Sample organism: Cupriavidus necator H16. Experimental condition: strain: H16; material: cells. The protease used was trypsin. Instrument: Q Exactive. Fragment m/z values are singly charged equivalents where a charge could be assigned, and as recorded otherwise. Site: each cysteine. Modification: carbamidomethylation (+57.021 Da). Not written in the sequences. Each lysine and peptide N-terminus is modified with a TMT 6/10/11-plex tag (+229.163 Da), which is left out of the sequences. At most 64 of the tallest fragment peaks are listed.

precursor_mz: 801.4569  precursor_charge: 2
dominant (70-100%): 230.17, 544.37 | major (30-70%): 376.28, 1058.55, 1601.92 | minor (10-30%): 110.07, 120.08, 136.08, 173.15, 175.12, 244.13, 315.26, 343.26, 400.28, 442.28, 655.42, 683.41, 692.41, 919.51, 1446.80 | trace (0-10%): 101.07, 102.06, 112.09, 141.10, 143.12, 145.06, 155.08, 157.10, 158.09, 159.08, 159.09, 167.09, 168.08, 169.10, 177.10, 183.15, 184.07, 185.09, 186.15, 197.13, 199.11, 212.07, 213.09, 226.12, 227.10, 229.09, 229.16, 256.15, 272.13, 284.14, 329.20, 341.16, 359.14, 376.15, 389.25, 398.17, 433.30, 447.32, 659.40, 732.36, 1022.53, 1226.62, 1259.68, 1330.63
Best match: LGPWPYDPAK, firm, 99%
Modifications: only the fixed ones | Explained intensity: 68% | Bond coverage: 7 of 9 | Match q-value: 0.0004 | Order taken from the database: P3-W4, P5-Y6
Peaks accounted for: y1 376.28; y2 447.32; y3 544.37; y4 659.40; y6 919.51; b1 343.26; b2 400.28; b4 683.41; b7 1058.55; a1 315.26; a4 655.42; prec 1601.92; int PA-CO 141.10; int GP 155.08; int PA 169.10; int DP-CO 185.09; int DP 213.09; int PW-CO 256.15; int PW 284.14; int GPW 341.16; int PYD 376.15; imm. Y 136.08; imm. W 159.09; cleaved tag 230.17